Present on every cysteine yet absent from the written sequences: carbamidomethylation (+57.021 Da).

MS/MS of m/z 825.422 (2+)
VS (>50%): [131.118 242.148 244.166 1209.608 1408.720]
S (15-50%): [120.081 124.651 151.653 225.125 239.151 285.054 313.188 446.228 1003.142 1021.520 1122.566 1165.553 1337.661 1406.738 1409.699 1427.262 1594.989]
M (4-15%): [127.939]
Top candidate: LQAQSTSFLDISDPK (prob. 99%)
Calculated mass: 1648.8308 Da
Species: Aspergillus oryzae
Residues the ladder does not order: L1-Q2, S7-I11, S12-D13, P14-K15
Peaks accounted for: immonium F 120.081, b(2)-NH3 225.125, b(2) 242.148, y(2) 244.166, b(3) 313.188, y(4) 446.228, y(9) 1021.520, y(10) 1122.566, y(11) 1209.608, y(12) 1337.661, y(13) 1408.720

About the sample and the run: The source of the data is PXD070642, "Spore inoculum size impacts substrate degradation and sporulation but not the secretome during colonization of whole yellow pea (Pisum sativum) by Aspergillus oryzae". The study's record names Lathyrus oleraceus and Aspergillus oryzae RIB40. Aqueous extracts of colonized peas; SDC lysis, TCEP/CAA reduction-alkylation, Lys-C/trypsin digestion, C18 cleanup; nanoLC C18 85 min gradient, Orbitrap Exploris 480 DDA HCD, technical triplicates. Experimental condition: material: aqueous extract of colonized pea; time: 7 days; medium: whole yellow pea (solid-state fermentation). The proteins had been digested by trypsin. Measured on Orbitrap Exploris 480.